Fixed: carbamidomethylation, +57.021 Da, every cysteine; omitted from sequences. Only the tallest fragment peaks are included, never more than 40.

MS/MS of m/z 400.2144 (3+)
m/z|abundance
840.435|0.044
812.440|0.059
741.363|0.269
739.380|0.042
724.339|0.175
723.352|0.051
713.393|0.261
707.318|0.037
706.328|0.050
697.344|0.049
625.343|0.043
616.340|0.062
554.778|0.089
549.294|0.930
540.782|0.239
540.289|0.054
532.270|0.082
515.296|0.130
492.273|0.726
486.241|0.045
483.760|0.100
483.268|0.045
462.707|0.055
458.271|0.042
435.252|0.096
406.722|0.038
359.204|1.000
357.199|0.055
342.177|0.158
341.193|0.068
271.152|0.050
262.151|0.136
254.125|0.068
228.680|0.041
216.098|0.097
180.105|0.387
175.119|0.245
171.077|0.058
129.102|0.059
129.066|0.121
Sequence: TNNRPTGVPSR - almost certain, 99%
PTMs: none
Elemental formula: C48H83N19O17
Error: -0.1 ppm
Explained intensity: 87%
Bond coverage: 10 of 10
Labelled peaks: [(175.12, "y(1)"), (180.11, "y(3)(2+)"), (216.10, "b(2)"), (262.15, "y(2)"), (271.15, "int. NR"), (341.19, "y(3)-18"), (342.18, "y(3)-17"), (357.20, "y(7)(2+)"), (359.20, "y(3)"), (435.25, "y(8)(2+)"), (458.27, "y(4)"), (483.27, "y(9)-18(2+)"), (483.76, "y(9)-17(2+)"), (486.24, "b(4)"), (492.27, "y(9)(2+)"), (515.30, "y(5)"), (540.29, "y(10)-18(2+)"), (540.78, "y(10)-17(2+)"), (549.29, "y(10)(2+)"), (616.34, "y(6)"), (713.39, "y(7)"), (723.35, "b(7)-18"), (724.34, "b(7)-17"), (741.36, "b(7)"), (812.44, "a(8)"), (840.44, "b(8)")]

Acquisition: Digestion: trypsin. MS2 spectra: HCD, acquired on Q Exactive HF.